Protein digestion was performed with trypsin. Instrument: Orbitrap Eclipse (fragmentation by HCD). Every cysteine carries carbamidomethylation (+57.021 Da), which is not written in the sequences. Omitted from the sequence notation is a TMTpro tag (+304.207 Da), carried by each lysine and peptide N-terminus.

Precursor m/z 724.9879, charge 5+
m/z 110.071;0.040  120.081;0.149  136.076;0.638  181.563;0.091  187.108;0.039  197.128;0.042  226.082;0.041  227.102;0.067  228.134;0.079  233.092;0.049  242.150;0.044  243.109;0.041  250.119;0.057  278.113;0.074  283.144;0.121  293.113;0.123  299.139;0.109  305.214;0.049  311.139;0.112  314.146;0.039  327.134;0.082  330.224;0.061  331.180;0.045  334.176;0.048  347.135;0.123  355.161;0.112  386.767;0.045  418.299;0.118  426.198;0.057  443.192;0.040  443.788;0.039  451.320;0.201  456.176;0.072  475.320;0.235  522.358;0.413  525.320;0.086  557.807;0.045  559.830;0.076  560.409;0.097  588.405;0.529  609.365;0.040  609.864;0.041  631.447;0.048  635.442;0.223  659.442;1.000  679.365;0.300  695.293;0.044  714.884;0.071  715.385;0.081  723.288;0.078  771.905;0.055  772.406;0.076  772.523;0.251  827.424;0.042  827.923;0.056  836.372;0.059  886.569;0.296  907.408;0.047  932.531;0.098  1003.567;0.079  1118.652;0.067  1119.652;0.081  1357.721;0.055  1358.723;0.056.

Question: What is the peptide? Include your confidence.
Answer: LGLALNYSVFYYEIQNAPEQACHLAK, 0.99

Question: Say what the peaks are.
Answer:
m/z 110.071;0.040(imm H)  120.081;0.149(imm F)  136.076;0.638(imm Y)  181.563;0.091(n/a)  187.108;0.039(SV internal)  197.128;0.042(n/a)  226.082;0.041(n/a)  227.102;0.067(PE internal)  228.134;0.079(LN internal)  233.092;0.049(n/a)  242.150;0.044(IQ internal)  243.109;0.041(QN internal)  250.119;0.057(NY-CO internal)  278.113;0.074(NY internal)  283.144;0.121(FY-CO internal)  293.113;0.123(YE internal)  299.139;0.109(YY-CO internal)  305.214;0.049(cleaved tag)  311.139;0.112(FY internal)  314.146;0.039(QNA internal)  327.134;0.082(YY internal)  330.224;0.061(n/a)  331.180;0.045(n/a)  334.176;0.048(SVF internal)  347.135;0.123(n/a)  355.161;0.112(PEQ internal)  386.767;0.045(n/a)  418.299;0.118(b1)  426.198;0.057(APEQ internal)  443.192;0.040(n/a)  443.788;0.039(n/a)  451.320;0.201(y1)  456.176;0.072(YYE internal)  475.320;0.235(b2)  522.358;0.413(y2)  525.320;0.086(n/a)  557.807;0.045(y7-NH3++)  559.830;0.076(n/a)  560.409;0.097(a3)  588.405;0.529(b3)  609.365;0.040(n/a)  609.864;0.041(n/a)  631.447;0.048(a4)  635.442;0.223(y3)  659.442;1.000(b4)  679.365;0.300(y9++)  695.293;0.044(n/a)  714.884;0.071(y10++)  715.385;0.081(y10++ isotope)  723.288;0.078(PEQACH internal)  771.905;0.055(y11++)  772.406;0.076(y11++ isotope)  772.523;0.251(b5)  827.424;0.042(y12-NH3++)  827.923;0.056(y12-NH3++ isotope)  836.372;0.059(n/a)  886.569;0.296(b6)  907.408;0.047(n/a)  932.531;0.098(y5)  1003.567;0.079(y6)  1118.652;0.067(b8-H2O)  1119.652;0.081(b8-H2O isotope)  1357.721;0.055(y9)  1358.723;0.056(y9 isotope).

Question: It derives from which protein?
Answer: 14-3-3 protein gamma (YWHAG, P61981), residues 173 to 198.

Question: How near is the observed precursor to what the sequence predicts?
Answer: We calculate m/z 724.9872, so the error is +1.0 ppm.